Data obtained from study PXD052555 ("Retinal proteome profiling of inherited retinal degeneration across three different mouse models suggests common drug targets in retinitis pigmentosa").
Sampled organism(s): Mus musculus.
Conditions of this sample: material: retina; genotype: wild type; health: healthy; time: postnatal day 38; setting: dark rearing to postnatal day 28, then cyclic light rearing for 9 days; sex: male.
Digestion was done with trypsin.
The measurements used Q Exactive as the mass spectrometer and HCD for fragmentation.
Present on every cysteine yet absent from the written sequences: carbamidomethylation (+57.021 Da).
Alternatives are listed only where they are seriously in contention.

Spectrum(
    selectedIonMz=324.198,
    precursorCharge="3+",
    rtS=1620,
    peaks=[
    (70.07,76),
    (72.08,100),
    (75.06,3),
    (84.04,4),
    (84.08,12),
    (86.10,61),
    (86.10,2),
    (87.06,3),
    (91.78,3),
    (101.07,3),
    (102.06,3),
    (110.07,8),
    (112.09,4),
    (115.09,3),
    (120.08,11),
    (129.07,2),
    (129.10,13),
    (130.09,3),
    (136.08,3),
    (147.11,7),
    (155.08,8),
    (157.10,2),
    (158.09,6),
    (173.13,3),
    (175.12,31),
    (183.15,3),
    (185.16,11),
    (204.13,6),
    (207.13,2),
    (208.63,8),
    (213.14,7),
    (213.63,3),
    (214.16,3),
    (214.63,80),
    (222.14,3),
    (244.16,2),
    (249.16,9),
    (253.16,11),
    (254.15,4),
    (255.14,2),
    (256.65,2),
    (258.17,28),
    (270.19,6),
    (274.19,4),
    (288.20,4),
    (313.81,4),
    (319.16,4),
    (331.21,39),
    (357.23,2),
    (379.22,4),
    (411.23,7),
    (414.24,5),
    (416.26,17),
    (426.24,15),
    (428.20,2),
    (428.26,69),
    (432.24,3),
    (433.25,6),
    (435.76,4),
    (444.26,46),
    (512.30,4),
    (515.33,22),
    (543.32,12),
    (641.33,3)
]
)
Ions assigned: 175.12 y(1) +R; 274.19 y(2) +V; 331.21 y(3) +G; 428.26 y(4) +P; 214.63 y(4)^2+; 270.19 b(2) +LR; 357.23 b(3) +S; 444.26 b(4) +S; 543.32 b(5) +V; 158.09 y(1)-NH3; 411.23 y(4)-NH3; 253.16 b(2)-NH3; 426.24 b(4)-H2O; 213.63 b(4)-H2O^2+; 416.26 a(4); 515.33 a(5); 129.10 internal-GV-CO; 155.08 internal-PG; 157.10 internal-GV; 254.15 internal-VPG; 70.07 P immonium; 72.08 V immonium; 86.10 L/I immonium; 112.09 R-NH3 immonium
Match: LRSSVPGVR
Match confidence: 0.99
Bonds covered: 7 of 8 | Source protein: Vimentin (Vim, P20152) | Protein's organism: Mus musculus | Measured neutral mass: 969.572 Da | Residues whose order the peaks leave open: L1-R2